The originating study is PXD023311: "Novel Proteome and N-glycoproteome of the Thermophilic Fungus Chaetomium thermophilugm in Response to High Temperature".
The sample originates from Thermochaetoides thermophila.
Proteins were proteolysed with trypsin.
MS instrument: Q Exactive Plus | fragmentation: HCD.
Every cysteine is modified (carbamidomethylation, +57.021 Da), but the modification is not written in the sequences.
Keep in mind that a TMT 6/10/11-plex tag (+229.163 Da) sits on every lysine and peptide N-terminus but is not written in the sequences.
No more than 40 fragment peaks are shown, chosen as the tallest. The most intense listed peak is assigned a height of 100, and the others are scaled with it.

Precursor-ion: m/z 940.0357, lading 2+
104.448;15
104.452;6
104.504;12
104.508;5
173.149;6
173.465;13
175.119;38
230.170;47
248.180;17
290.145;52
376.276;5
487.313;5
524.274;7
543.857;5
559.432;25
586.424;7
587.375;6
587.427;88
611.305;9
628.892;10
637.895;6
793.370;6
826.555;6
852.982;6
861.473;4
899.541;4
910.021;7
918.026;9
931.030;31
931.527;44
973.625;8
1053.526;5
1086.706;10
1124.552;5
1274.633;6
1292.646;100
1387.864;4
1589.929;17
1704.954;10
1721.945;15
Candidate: KPAAFISTISDDR
Reliability: 99%
Mods: only the fixed ones
Elemental formula: C78[13C]8H141N19[15N]2O25
Mass error: -2.6 ppm
Matched intensity: 79%
Measured neutral mass: 1878.057 Da
Order taken from the database: P2-A3, S10-D11
Ion assignments:
104.448;15 <?>
104.452;6 <?>
104.504;12 <?>
104.508;5 <?>
173.149;6 <?>
173.465;13 <?>
175.119;38 <y1>
230.170;47 <whole tag>
248.180;17 <?>
290.145;52 <y2>
376.276;5 <?>
487.313;5 <?>
524.274;7 <?>
543.857;5 <b6^2+>
559.432;25 <a1>
586.424;7 <?>
587.375;6 <b7^2+>
587.427;88 <b1>
611.305;9 <?>
628.892;10 <b8-H2O^2+>
637.895;6 <b8^2+>
793.370;6 <y7>
826.555;6 <b4>
852.982;6 <b12^2+>
861.473;4 <?>
899.541;4 <?>
910.021;7 <?>
918.026;9 <?>
931.030;31 <parent-H2O^2+>
931.527;44 <parent-NH3^2+>
973.625;8 <b5>
1053.526;5 <y9>
1086.706;10 <b6>
1124.552;5 <y10>
1274.633;6 <y12-H2O>
1292.646;100 <y12>
1387.864;4 <b9>
1589.929;17 <b11>
1704.954;10 <b12>
1721.945;15 <?>